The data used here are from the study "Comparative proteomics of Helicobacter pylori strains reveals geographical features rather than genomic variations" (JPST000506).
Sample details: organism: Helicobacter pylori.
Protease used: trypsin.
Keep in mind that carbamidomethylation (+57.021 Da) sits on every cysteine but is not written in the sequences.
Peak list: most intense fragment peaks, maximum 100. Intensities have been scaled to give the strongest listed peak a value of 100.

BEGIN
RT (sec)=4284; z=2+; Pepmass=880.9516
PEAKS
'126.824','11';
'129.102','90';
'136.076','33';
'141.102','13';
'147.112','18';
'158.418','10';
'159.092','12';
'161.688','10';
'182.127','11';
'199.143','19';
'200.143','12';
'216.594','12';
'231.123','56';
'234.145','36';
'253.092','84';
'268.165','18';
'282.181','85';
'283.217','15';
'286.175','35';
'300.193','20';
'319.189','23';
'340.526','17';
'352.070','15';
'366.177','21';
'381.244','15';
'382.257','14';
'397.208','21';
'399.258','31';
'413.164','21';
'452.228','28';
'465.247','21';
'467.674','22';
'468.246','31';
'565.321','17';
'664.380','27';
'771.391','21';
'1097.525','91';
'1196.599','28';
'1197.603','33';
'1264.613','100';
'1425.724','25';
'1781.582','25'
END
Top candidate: AKHDLVGSALWDAYSK
Est. probability: 99%
Molecular formula: C80H121N21O24; Theoretical neutral mass: 1759.8893 Da; Error: -0.4 ppm; Intensity explained: 43%; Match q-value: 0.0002; Order not fixed by the main ion series: A1-K2, H3-D4, G7-D12
Peak labels:
147.112 → y1
234.145 → y2
397.208 → y3
468.246 → y4
1097.525 → y10
1196.599 → y11
200.143 → b2
452.228 → b4
664.380 → b6
129.102 → y1-H2O
182.127 → b2-H2O
319.189 → b3-H2O
366.177 → int(HDL)
465.247 → int(HDLV)
136.076 → imm(Y)
159.092 → imm(W)
1197.603 → y11 M+1